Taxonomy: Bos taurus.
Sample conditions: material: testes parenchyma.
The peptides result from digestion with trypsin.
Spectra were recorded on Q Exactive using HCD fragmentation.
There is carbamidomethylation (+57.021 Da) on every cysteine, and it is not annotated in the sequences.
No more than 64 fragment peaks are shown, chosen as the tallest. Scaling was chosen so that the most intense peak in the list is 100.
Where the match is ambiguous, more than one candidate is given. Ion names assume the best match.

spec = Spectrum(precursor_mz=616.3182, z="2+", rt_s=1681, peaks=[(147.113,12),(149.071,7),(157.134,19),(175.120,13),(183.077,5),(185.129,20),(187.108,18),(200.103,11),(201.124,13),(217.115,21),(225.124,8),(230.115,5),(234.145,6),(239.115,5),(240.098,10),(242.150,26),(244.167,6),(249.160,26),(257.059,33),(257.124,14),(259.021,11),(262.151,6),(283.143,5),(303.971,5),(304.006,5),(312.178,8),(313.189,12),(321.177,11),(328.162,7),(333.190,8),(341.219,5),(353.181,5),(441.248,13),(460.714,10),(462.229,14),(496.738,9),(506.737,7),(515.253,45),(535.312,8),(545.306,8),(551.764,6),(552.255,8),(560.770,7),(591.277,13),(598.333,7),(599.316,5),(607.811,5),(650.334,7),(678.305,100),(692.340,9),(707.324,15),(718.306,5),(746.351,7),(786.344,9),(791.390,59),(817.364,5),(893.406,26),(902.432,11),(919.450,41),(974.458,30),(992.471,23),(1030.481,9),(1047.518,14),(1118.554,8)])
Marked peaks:
| m/z | ion |
|---|---|
| 175.120 | y1+ +R |
| 262.151 | y2+ +S |
| 333.190 | y3+ +A |
| 462.229 | y4+ +E |
| 591.277 | y5+ +E |
| 678.305 | y6+ +S |
| 791.390 | y7+ +I |
| 919.450 | y8+ +Q |
| 1047.518 | y9+ +Q |
| 1118.554 | y10+ +A |
| 185.129 | b2+ +LA |
| 313.189 | b3+ +Q |
| 441.248 | b4+ +Q |
| 902.432 | y8-NH3+ |
| 1030.481 | y9-NH3+ |
| 515.253 | y9-H2O++ |
| 157.134 | a2+ |
| 607.811 | parent-NH3++ |
| 200.103 | internal AQ |
| 201.124 | internal IS |
| 242.150 | internal QI |
| 257.124 | internal QQ |
| 328.162 | internal AQQ |
Peptide: LAQQISEEASR
How sure: 99%
Molecular formula: C50H86N16O20
Calculated mass: 1230.6204 Da
Precursor mass error: +1.2 ppm
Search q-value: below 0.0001